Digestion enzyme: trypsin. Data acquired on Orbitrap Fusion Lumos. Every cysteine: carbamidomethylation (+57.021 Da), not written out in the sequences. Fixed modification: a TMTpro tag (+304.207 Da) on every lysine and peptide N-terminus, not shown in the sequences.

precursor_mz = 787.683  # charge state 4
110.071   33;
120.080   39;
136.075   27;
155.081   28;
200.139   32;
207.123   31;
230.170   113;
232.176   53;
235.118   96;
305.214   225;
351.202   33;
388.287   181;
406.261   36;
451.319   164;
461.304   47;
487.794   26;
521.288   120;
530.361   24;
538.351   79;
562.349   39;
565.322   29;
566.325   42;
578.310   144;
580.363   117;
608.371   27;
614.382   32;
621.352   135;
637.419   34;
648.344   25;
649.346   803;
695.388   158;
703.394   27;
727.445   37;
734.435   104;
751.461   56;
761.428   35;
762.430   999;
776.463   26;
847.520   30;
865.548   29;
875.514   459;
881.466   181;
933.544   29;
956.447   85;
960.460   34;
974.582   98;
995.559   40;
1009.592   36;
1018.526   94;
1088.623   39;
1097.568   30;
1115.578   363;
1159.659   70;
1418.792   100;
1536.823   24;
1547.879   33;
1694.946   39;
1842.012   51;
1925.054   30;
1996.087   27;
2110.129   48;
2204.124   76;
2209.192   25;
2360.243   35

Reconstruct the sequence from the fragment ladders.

Precursor m/z = 787.683, charge = 4+, neutral mass = 3146.703 Da.

y ladder as read from the C-terminus, with water plus a proton (19.018) as the base:
y1 451.319: +432.301 = K(+304.21)
y2 580.363: +129.044 = E
y3 695.388: +115.025 = D
y4 881.466: +186.078 = W
y5 1018.526: +137.060 = H
y6 1115.578: +97.052 = P
y7 1547.879: +432.301 = K(+304.21)
y8 1694.946: +147.067 = F
y9 1842.012: +147.066 = F
Delta mass, final y ion to intact peptide (MH+): 1305.70 = a gap that this step does not resolve

b-ion ladder, read starting at the N-terminus, from a single proton (1.007):
b1 406.261: +405.254 = T with the terminal +304.21
b2 521.288: +115.027 = D
b3 578.310: +57.022 = G
b4 649.346: +71.036 = A
b5 762.430: +113.084 = L/I
b6 875.514: +113.084 = L/I
b7 974.582: +99.068 = V
b8 1088.623: +114.041 = N
b9 1159.659: +71.036 = A

Between the cleavages of b 1159.659 and y 1842.012, by the precursor mass: 147.05 = M(+15.99)

The matching peptide is TDGALLVNAM(+15.99)FFKPHWDEK; 3146.704 Da is its calculated mass. Caveat: nothing in these steps tells L from I.

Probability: 99%
Peak annotations: 762.430 -> b5 | 649.346 -> b4 | 875.514 -> b6 | 1115.578 -> y6 | 305.214 -> intact tag | 881.466 -> y4 | 451.319 -> y1 | 695.388 -> y3 | 578.310 -> b3 | 621.352 -> a4 | 521.288 -> b2 | 580.363 -> y2 | 734.435 -> a5 | 974.582 -> b7 | 235.118 -> int PH | 1018.526 -> y5 | 1159.659 -> b9 | 1842.012 -> y9 | 2110.129 -> y12-CH4SO | 1694.946 -> y8 | 562.349 -> y2-H2O | 1088.623 -> b8 | 120.080 -> imm F | 727.445 -> int FFK | 406.261 -> b1 | 1547.879 -> y7 | 110.071 -> imm H | 207.123 -> int PH-CO | 1097.568 -> y6-H2O | 847.520 -> a6 | 1925.054 -> y10-CH4SO | 1996.087 -> y11-CH4SO | 2209.192 -> y13-CH4SO | 530.361 -> int KP